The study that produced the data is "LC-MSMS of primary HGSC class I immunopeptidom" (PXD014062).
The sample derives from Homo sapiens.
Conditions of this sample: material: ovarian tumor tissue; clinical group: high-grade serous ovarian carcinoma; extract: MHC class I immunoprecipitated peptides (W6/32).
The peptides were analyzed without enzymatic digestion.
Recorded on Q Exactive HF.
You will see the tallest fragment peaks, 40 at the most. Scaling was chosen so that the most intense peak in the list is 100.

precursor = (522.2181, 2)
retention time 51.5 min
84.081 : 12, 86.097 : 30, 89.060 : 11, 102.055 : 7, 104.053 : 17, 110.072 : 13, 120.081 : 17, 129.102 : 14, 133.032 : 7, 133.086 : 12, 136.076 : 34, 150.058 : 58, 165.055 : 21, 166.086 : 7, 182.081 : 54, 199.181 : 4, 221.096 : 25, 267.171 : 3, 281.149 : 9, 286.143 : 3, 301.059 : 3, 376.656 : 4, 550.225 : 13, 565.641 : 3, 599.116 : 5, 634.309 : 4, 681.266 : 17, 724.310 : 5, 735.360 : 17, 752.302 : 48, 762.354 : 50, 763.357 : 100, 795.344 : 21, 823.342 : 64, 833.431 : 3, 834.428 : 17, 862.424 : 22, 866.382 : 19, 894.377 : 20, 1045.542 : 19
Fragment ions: Imm-M 104.053, Imm-Y 136.076, y1 150.058, y2 221.096, b6++ 376.656, b4 550.225, b5 681.266, a6 724.310, b6 752.302, a7 795.344, b7 823.342, a8 866.382, b8 894.377
Sequence: RYDDMAAAM - 99%
Calculated mass: 1042.4212 Da | Intensity explained: 42% | Bond coverage: 5 of 8 | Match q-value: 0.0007 | Precursor neutral mass: 1042.422 Da